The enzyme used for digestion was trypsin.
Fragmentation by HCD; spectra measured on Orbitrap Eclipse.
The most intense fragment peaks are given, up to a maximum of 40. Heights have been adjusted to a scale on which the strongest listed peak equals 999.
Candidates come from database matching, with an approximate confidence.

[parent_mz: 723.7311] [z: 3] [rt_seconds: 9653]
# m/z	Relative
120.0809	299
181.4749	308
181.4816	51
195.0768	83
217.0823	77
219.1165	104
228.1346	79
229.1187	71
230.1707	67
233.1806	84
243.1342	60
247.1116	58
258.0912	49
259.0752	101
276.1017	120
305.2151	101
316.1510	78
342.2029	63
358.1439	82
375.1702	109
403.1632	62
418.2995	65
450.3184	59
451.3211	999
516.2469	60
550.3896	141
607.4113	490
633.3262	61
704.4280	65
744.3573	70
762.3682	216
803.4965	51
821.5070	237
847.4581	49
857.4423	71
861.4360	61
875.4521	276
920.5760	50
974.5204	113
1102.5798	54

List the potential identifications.
LGFSEVELVQM[Oxidation]VVDGVK[TMTpro] (prob. 0.99)

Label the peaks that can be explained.
y1 451.3211, y2 550.3896, y3 607.4113, y5 821.5070, y6 920.5760, b6 633.3262, b7 762.3682, b8 875.4521, b9 974.5204, b10 1102.5798, y4-H2O 704.4280, y5-H2O 803.4965, b5-H2O 516.2469, b7-H2O 744.3573, b8-H2O 857.4423, a8 847.4581, internal SE 217.0823, internal M[Oxidation]V-CO 219.1165, internal VQ 228.1346, internal EV 229.1187, internal EL 243.1342, internal M[Oxidation]V 247.1116, internal QM[Oxidation] 276.1017, internal SEV 316.1510, internal VEL 342.2029, internal VQM[Oxidation] 375.1702, imm(F) 120.0809, whole tag 305.2151

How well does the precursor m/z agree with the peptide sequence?
The theoretical m/z is 723.7314, which gives an error of -0.4 ppm.

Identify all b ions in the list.
b6, b7, b8, b9 and b10.

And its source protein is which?
Creatine kinase B-type (CKB, P12277, Homo sapiens), residues 342 to 358; the same sequence is also encoded elsewhere (other genes: 1).